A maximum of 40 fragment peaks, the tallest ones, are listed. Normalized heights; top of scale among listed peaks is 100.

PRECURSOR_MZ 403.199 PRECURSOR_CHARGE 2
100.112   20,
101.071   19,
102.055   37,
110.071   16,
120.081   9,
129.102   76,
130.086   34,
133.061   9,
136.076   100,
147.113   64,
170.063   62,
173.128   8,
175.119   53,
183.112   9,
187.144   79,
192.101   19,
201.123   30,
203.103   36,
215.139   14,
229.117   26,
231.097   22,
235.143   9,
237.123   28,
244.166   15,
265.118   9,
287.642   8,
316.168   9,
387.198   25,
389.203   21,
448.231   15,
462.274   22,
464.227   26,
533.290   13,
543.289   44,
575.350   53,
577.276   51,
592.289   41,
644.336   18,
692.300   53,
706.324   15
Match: LDEAMAR
Match confidence: 95%
Alternatives: none found
Modifications: none | Molecular formula: C32H56N10O12S | Theoretical neutral mass: 804.3800 Da | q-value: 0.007
Peak identities:
100.112   20 <none>,
101.071   19 <none>,
102.055   37 <E immonium>,
110.071   16 <none>,
120.081   9 <none>,
129.102   76 <none>,
130.086   34 <none>,
133.061   9 <none>,
136.076   100 <none>,
147.113   64 <none>,
170.063   62 <none>,
173.128   8 <none>,
175.119   53 <y1>,
183.112   9 <none>,
187.144   79 <none>,
192.101   19 <none>,
201.123   30 <a2>,
203.103   36 <none>,
215.139   14 <none>,
229.117   26 <b2>,
231.097   22 <none>,
235.143   9 <none>,
237.123   28 <none>,
244.166   15 <none>,
265.118   9 <none>,
287.642   8 <none>,
316.168   9 <none>,
387.198   25 <none>,
389.203   21 <none>,
448.231   15 <y4>,
462.274   22 <none>,
464.227   26 <none>,
533.290   13 <none>,
543.289   44 <none>,
575.350   53 <none>,
577.276   51 <y5>,
592.289   41 <none>,
644.336   18 <none>,
692.300   53 <y6>,
706.324   15 <none>

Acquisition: Protein digestion was performed with trypsin. Instrument for these spectra: Q Exactive.